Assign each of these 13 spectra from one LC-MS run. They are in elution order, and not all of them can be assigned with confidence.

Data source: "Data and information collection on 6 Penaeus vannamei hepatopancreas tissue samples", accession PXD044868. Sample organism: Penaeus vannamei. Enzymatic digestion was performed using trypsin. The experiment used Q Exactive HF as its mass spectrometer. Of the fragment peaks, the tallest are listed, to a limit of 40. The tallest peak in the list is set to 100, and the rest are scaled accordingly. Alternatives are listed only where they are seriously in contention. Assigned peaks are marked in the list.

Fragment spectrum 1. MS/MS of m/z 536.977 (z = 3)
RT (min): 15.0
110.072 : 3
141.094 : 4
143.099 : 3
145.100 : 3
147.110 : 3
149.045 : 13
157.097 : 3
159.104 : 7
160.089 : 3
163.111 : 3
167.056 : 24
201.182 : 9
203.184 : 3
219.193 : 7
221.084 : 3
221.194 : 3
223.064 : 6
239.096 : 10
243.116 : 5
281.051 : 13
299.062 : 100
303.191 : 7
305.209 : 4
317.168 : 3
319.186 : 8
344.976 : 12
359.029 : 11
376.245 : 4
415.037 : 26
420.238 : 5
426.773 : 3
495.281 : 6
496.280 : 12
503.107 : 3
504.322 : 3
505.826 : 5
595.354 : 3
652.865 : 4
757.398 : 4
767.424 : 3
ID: unassigned

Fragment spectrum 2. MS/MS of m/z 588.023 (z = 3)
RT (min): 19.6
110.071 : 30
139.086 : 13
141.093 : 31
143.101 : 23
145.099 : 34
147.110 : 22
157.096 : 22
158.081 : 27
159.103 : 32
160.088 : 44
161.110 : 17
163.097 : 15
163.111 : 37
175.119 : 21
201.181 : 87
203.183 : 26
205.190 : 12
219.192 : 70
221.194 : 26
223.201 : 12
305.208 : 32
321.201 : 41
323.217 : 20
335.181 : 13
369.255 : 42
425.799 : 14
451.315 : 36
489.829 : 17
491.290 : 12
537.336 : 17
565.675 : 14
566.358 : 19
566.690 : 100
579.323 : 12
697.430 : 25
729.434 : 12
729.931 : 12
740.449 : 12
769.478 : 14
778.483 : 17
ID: unknown

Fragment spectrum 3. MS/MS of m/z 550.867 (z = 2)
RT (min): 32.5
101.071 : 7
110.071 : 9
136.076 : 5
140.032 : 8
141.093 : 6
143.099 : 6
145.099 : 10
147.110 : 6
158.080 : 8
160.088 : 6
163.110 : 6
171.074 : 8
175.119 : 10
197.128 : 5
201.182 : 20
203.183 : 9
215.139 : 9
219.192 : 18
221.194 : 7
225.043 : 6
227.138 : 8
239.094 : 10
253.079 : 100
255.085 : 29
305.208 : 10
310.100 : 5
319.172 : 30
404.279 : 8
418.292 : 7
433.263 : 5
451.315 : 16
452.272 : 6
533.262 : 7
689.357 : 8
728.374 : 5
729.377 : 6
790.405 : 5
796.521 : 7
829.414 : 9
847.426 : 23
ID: no reliable match

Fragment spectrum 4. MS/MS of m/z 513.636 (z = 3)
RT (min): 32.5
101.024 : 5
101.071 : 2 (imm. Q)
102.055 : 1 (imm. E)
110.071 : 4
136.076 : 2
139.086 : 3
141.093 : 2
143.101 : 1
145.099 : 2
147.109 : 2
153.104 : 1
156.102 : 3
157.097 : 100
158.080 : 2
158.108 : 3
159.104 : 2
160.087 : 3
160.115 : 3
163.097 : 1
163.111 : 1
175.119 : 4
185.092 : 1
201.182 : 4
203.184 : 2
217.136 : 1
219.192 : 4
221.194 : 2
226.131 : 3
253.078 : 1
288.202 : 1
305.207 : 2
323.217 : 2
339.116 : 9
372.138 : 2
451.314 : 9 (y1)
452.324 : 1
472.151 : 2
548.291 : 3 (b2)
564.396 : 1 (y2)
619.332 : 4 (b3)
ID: (+304.21)-NEAIDQLK(+304.21)
P(correct): 40%

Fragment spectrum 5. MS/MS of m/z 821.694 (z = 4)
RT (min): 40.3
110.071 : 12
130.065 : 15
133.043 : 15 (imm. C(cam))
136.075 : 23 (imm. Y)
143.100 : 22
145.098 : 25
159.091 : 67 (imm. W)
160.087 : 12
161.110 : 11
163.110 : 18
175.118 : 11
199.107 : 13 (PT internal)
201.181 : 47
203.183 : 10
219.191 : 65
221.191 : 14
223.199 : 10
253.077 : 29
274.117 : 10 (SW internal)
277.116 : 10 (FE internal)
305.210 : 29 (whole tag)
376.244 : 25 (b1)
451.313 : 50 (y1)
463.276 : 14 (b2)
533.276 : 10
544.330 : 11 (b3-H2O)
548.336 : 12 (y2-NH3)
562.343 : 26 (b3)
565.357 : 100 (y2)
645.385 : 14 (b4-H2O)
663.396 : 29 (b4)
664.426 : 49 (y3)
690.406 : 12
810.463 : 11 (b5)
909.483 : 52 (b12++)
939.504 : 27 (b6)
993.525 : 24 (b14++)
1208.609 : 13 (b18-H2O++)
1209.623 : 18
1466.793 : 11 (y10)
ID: (+304.21)-ASVTFEC(+57.02)GATGK(+304.21)PAPTYSWVNK(+304.21)
P(correct): 99%

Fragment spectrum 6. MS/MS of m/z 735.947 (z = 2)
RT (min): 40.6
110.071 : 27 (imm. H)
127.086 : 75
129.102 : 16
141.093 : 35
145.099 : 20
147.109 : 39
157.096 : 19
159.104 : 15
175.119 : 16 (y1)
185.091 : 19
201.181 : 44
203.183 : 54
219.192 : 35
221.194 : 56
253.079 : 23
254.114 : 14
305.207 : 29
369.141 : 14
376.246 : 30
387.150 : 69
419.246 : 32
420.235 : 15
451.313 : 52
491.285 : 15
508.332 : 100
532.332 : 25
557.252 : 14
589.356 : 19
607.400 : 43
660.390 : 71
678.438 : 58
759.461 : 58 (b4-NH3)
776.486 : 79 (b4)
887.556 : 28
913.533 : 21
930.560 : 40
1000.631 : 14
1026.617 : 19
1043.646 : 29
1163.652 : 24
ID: (+304.21)-TRLTHNLRR
P(correct): 20%
Alternatives: (+304.21)-ALAESLMK(+304.21) 15%

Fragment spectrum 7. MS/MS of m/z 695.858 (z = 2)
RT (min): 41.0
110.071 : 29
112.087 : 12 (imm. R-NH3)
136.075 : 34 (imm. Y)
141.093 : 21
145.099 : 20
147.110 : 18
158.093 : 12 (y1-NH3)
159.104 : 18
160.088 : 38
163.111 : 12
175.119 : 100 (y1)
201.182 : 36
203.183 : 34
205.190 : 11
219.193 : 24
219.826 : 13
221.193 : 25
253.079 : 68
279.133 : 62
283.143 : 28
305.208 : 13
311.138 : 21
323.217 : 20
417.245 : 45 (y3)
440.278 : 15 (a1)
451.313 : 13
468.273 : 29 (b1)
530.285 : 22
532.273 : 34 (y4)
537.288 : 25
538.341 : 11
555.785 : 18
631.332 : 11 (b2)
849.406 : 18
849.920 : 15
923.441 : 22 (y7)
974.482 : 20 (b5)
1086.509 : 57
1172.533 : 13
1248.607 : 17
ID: (+304.21)-YYLDDLER
P(correct): 75%

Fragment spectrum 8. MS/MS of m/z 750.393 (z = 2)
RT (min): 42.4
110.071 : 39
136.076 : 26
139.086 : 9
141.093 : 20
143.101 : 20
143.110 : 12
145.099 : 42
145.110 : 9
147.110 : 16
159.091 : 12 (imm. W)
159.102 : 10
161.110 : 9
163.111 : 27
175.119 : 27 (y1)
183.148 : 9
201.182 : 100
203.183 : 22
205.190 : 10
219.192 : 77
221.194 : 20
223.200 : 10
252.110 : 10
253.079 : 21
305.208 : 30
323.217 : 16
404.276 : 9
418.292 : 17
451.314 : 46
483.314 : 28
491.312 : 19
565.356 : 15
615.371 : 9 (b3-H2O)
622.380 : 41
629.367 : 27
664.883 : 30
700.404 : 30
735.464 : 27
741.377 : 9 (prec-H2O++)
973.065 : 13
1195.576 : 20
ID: (+304.21)-TINEETFWR
P(correct): 35%

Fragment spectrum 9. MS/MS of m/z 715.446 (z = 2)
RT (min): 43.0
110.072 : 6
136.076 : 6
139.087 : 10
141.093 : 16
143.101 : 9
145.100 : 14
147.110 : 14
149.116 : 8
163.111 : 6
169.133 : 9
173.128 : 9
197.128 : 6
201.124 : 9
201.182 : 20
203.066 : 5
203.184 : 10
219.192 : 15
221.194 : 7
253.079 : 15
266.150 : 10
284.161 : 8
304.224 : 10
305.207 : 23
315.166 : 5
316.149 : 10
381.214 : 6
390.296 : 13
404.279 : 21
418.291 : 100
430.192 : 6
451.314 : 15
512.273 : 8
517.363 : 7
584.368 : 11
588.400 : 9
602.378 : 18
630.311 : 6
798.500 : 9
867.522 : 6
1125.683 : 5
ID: unknown

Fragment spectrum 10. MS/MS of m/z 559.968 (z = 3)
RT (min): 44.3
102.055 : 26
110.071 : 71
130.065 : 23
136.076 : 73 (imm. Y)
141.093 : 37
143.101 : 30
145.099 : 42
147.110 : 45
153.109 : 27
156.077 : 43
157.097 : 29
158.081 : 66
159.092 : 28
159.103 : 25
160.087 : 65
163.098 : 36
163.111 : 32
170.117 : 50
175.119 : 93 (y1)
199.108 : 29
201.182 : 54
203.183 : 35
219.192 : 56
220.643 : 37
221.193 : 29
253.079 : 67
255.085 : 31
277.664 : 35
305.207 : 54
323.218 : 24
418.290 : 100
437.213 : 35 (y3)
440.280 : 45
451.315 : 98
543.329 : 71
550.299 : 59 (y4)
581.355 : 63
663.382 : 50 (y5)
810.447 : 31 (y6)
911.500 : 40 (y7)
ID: (+304.21)-NYGQTFIIFDR
P(correct): 95%

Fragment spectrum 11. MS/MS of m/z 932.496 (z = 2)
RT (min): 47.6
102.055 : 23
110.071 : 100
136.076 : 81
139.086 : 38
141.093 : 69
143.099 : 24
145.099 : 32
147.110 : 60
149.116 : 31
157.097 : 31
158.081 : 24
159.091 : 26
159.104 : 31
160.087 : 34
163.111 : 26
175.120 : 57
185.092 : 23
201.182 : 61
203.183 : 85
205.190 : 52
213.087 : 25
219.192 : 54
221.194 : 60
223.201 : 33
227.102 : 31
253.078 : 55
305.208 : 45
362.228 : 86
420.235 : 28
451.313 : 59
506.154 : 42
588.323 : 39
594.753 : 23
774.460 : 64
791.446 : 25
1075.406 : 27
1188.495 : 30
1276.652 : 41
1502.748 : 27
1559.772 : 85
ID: unknown

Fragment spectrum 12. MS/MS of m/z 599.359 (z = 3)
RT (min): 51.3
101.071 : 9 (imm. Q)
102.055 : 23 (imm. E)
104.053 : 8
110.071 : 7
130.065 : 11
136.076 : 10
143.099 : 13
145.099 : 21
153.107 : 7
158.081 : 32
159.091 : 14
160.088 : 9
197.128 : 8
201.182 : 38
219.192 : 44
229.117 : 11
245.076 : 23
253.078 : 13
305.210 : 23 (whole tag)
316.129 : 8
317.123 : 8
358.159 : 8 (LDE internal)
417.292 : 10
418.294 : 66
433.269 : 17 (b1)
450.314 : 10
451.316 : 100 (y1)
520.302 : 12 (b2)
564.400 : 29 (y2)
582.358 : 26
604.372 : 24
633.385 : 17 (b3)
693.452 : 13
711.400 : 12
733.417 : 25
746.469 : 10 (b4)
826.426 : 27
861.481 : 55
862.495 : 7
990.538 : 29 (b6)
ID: (+304.21)-QSILDELEIK(+304.21)
P(correct): 99%

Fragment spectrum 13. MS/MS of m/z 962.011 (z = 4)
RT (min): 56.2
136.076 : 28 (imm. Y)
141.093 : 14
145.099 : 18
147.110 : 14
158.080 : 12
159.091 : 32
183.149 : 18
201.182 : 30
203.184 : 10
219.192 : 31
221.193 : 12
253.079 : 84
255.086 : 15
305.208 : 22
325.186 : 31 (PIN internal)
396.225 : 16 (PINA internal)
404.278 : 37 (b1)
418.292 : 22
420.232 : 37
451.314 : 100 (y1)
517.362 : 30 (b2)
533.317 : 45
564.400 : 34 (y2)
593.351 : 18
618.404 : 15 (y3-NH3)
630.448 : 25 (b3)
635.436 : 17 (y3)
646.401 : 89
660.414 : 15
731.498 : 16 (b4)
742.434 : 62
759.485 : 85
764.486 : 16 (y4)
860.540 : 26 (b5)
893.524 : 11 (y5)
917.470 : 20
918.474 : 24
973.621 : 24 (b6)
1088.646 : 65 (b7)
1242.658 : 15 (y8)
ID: (+304.21)-VIITEIDPINALQAAC(+57.02)EGYQVTTM(+15.99)EEAIK(+304.21)
P(correct): 90%